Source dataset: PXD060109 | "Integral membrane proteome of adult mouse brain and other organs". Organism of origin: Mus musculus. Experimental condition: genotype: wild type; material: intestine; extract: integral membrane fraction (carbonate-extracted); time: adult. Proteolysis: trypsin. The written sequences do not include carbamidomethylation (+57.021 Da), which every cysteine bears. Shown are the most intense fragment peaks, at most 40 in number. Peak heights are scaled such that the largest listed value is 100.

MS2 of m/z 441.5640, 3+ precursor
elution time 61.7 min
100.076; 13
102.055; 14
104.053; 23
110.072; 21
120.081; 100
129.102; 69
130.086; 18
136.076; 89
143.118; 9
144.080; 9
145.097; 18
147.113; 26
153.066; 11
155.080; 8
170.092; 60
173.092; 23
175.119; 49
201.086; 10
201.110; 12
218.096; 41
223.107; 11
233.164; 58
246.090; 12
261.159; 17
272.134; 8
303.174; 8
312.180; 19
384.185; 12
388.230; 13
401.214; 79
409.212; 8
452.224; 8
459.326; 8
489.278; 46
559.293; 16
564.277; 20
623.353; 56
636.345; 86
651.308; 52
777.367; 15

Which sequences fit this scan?
MKAEVLSYPER (confident, 99%)

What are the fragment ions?
y1 175.12; y3 401.21; y3^2+ 201.11; y4 564.28; y5 651.31; b5 559.29; y3-17 384.19; imm E 102.06; imm M 104.05; imm Y 136.08

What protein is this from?
Trehalase (Treh, Q9JLT2), residues 139 to 149.